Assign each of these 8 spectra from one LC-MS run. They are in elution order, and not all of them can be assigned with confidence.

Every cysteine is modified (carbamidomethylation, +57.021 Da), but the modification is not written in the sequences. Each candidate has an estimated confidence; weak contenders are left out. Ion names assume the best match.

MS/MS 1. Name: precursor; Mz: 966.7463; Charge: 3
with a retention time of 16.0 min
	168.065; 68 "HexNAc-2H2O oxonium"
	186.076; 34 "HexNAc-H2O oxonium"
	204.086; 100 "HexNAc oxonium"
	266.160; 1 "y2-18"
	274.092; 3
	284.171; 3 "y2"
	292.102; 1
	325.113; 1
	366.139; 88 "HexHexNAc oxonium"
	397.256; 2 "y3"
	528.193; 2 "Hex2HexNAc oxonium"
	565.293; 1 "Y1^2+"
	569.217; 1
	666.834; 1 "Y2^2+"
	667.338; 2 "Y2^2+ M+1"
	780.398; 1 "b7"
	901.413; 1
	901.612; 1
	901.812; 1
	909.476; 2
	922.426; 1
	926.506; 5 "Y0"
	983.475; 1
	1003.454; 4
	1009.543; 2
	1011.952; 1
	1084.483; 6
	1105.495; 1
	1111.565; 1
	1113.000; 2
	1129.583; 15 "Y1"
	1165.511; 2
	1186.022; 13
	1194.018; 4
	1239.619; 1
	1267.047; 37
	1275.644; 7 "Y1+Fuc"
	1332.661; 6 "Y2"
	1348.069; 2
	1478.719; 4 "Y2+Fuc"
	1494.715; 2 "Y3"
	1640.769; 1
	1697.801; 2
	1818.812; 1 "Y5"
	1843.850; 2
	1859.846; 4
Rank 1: NQSSLLHK with an N-glycan of about 1972 Da, composition not settled (prob. 90%)

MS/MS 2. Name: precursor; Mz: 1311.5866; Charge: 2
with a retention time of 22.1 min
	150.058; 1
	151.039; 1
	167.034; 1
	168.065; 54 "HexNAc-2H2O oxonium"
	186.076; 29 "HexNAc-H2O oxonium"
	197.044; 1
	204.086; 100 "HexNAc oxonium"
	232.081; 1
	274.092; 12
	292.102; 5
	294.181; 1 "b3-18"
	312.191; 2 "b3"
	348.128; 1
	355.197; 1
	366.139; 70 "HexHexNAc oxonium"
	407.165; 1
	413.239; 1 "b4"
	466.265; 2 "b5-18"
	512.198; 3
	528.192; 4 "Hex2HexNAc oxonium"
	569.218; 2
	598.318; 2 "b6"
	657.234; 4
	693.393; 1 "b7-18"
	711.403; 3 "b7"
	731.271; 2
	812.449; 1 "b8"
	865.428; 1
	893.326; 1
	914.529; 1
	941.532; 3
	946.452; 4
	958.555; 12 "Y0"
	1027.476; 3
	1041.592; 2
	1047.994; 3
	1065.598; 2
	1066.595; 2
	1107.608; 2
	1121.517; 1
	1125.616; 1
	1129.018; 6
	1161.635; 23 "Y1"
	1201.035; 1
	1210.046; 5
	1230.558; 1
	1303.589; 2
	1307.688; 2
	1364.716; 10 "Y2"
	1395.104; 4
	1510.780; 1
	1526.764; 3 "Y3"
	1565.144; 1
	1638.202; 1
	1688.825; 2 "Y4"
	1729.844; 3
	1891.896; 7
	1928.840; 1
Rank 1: TPLTANITK with an N-glycan of about 1664 Da, composition not settled (prob. 90%)

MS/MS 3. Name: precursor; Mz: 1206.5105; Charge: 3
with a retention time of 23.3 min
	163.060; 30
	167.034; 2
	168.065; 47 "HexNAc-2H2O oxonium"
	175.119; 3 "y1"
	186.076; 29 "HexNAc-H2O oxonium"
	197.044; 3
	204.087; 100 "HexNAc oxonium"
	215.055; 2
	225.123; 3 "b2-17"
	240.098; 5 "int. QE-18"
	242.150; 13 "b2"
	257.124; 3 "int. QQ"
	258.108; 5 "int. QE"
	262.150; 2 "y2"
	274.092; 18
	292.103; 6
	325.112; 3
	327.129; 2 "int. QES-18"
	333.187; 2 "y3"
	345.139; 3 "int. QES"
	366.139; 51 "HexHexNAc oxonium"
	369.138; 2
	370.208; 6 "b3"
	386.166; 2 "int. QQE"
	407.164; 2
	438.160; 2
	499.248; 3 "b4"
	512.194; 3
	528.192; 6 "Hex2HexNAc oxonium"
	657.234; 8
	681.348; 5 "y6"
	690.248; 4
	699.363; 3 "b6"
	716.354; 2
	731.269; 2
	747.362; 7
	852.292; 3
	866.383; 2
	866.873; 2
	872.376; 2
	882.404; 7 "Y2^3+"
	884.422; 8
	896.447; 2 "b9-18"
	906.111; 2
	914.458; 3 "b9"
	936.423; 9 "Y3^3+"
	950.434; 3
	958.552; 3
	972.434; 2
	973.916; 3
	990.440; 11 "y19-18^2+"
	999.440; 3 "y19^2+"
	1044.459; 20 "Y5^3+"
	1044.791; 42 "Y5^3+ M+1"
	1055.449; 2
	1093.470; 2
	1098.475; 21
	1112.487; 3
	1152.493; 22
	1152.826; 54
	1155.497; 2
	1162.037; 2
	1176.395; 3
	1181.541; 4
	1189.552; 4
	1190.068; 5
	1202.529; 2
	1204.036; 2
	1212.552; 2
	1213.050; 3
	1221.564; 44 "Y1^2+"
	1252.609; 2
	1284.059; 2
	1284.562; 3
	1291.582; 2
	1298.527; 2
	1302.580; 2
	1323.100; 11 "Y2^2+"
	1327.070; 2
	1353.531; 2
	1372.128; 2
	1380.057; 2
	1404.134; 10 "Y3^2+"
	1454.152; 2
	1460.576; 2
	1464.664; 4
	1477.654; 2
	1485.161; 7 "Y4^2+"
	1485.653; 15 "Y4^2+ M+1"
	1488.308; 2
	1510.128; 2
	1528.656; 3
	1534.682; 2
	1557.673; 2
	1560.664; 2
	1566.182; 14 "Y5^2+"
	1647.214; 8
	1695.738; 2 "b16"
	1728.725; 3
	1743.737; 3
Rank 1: IQQESLGSAPLM(ox)GDDHPNASR, glycosylated (about 1378 Da of glycan, composition uncertain) (prob. 90%)

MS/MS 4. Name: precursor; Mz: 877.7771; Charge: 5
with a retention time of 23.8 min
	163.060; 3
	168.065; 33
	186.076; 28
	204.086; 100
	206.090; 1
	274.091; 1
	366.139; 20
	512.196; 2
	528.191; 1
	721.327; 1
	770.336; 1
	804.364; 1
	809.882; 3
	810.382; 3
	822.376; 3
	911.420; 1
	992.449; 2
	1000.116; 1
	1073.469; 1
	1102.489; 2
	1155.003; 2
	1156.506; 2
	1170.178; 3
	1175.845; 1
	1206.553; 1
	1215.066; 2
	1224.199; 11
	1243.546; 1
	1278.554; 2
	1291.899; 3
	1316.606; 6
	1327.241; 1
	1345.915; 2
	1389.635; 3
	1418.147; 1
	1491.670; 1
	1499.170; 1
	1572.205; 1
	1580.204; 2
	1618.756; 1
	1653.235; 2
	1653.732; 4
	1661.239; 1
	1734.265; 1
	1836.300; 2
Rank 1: no confident match

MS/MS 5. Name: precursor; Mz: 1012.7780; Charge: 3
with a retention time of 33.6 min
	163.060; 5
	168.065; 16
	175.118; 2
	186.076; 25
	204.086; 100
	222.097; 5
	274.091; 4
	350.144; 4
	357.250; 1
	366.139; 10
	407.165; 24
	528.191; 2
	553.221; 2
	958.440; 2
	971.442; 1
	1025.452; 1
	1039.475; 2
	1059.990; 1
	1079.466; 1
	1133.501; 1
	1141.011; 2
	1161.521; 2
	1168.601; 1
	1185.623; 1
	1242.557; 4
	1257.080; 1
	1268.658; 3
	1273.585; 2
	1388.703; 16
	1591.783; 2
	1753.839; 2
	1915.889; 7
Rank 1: no confident match

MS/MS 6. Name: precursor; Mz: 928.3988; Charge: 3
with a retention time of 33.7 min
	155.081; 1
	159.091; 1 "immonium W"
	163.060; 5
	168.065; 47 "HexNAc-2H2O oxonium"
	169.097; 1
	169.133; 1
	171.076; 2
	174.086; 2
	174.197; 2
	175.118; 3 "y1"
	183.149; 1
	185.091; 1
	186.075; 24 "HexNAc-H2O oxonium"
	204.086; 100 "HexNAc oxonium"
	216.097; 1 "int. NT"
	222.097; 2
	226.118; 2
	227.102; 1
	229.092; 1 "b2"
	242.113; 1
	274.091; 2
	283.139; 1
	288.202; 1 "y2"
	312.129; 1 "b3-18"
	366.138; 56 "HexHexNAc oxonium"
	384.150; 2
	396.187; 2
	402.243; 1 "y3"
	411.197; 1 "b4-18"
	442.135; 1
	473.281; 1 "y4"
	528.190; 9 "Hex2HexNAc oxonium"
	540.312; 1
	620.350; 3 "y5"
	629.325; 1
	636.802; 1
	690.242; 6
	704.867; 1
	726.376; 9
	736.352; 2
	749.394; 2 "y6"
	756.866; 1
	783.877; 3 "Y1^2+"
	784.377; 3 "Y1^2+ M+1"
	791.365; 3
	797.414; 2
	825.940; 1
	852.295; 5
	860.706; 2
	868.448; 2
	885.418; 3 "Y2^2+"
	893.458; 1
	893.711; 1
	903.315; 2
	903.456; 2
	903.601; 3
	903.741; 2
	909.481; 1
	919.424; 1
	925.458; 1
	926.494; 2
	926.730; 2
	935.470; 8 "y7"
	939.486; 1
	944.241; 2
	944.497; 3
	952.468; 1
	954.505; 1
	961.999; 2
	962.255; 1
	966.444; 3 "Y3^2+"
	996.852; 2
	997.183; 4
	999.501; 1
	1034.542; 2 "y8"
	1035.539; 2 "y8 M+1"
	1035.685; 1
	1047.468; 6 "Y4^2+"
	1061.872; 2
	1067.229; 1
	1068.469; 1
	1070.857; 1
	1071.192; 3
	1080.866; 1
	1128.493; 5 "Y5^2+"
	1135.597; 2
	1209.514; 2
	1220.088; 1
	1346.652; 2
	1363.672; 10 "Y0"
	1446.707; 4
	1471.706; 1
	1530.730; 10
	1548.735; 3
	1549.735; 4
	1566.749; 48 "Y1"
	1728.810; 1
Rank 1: N(HexNAc3Hex5)NTVWEFANIR (prob. 90%)
Mods: an N-glycan of composition HexNAc3Hex5 on N1
Share of listed intensity explained: 71%

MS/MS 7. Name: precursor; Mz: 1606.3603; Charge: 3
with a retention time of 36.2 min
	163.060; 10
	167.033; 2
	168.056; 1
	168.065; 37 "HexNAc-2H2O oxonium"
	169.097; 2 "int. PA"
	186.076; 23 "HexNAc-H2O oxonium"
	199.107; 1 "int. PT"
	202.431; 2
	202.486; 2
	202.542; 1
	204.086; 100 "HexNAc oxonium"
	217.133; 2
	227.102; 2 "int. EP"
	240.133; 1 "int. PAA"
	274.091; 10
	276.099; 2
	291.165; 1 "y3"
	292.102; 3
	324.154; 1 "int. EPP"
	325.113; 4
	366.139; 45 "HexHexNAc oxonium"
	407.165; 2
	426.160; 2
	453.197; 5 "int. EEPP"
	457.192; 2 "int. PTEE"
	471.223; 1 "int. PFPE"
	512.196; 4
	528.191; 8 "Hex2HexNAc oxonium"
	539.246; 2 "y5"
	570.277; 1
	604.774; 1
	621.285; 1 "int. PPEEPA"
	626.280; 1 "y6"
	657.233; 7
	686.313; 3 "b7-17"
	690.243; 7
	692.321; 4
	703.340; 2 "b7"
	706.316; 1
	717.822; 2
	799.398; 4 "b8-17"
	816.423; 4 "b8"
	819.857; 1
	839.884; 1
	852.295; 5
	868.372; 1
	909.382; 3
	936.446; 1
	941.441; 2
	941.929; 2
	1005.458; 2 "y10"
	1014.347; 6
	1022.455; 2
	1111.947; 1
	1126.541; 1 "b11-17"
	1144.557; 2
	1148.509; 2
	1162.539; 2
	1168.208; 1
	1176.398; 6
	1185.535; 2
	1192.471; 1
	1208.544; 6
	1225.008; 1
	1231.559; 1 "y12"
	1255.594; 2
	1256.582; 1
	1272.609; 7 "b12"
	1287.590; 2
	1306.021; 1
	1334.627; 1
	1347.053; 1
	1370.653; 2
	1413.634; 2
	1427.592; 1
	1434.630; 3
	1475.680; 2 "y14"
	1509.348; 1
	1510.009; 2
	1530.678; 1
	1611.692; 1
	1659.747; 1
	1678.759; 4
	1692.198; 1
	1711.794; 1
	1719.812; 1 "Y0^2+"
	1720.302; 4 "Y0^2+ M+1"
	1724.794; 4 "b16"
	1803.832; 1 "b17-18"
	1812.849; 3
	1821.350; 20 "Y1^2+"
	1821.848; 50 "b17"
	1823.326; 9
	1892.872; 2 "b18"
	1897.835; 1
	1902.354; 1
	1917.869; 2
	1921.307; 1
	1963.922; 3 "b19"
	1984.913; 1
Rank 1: FLDNGGVLPTEEPPEEPAAPFPEPPANSTM(ox)GSK with an N-glycan of about 1378 Da, composition not settled (prob. 90%)

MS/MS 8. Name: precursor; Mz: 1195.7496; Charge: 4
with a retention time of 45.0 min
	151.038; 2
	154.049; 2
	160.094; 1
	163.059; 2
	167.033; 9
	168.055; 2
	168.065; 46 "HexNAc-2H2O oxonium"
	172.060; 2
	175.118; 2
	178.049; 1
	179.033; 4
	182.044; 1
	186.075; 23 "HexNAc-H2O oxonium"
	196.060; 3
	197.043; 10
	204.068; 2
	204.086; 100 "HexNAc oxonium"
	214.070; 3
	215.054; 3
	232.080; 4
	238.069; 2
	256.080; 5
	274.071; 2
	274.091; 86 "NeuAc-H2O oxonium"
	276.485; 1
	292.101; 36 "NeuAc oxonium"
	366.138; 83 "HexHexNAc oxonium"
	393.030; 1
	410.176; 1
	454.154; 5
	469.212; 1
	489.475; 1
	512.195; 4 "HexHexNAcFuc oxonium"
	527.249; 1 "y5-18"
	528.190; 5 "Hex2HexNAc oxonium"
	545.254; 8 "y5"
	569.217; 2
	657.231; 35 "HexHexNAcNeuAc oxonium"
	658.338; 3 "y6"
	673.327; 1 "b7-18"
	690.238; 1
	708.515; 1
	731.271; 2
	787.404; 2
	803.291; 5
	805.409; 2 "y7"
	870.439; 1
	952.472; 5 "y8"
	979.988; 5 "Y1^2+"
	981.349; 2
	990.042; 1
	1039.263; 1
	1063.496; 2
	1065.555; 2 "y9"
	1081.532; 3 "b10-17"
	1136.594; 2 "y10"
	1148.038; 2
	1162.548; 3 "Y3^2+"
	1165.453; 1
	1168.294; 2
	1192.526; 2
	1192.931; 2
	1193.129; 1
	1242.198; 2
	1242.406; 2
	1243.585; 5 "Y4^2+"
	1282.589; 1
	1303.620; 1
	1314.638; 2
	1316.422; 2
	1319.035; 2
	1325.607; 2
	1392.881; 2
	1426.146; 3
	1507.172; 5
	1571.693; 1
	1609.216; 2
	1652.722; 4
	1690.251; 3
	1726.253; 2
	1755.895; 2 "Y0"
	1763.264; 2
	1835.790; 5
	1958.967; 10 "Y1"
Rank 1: YLGNATAIFFLPDEGK carrying about 3024 Da of N-glycan of unsettled composition (prob. 90%)

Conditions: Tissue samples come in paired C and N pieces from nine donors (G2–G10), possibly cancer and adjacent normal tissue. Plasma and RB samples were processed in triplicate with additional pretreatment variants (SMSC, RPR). Proteins were cut into peptides with trypsin. Acquired with HCD fragmentation.